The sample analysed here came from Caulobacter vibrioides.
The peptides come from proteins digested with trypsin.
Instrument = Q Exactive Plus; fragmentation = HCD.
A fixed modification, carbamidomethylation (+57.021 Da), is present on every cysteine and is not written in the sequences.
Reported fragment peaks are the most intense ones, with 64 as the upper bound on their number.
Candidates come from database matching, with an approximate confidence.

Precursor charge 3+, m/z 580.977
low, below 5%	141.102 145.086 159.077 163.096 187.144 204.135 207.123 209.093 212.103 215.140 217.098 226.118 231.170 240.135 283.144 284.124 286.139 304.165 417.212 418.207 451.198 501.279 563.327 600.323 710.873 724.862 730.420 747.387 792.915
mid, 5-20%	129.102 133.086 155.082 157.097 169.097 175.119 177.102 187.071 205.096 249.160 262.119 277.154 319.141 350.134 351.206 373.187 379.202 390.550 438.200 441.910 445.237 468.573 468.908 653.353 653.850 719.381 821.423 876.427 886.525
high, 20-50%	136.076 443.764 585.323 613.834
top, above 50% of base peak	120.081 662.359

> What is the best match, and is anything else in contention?
VGFNPGPADGVIGAGTRR
Confidence: confident, 99%

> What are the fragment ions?
120.081: imm. F
129.102: a2
141.102: internal PA-CO
155.082: internal PG
157.097: b2
159.077: internal GT
169.097: internal PA
175.119: y1
177.102: internal GF-CO
187.071: internal AD
205.096: internal GF
212.103: internal NP
226.118: internal GPA
262.119: internal FN
284.124: internal PAD
304.165: b3
319.141: internal GFN
418.207: b4
438.200: internal PGPAD
443.764: y9++
501.279: y10++
585.323: y12++
600.323: y6-NH3
613.834: y13++
653.353: y14-H2O++
653.850: y14-NH3++
662.359: y14++
710.873: y15-NH3++
719.381: y15++
792.915: y16++
821.423: y17++
886.525: y9

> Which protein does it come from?
Membrane-bound lytic murein transglycosylase B (CCNA_03431, A0A0H3CBK3), residues 383 to 400.